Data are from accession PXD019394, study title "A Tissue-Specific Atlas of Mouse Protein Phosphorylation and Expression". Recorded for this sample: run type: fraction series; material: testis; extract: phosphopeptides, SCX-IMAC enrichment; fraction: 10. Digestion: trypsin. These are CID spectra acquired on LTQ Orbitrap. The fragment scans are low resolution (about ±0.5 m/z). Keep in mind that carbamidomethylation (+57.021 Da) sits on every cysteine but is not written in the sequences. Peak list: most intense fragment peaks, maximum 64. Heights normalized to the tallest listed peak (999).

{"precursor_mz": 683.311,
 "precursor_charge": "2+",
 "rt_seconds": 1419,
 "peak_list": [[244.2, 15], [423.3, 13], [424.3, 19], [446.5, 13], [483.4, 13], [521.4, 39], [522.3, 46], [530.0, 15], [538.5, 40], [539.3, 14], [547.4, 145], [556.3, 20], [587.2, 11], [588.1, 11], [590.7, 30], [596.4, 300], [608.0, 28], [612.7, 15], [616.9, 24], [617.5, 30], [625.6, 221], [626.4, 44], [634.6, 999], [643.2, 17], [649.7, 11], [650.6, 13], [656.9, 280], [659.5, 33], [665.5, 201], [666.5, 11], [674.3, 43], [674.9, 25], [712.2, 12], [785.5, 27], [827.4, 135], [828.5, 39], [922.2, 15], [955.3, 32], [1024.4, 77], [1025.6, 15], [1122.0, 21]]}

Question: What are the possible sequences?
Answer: {"SSPGNLRDQS[Phospho]PK": "near certain"}

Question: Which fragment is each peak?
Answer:
522.3: y4-NH3
547.4: y10-H3PO4++
590.7: y11-H3PO4++
596.4: y10++
634.6: precursor-H3PO4++
674.3: precursor-H2O++
827.4: b8
828.5: b8 13C
955.3: b9
1024.4: b10-H3PO4
1025.6: b10-H3PO4 13C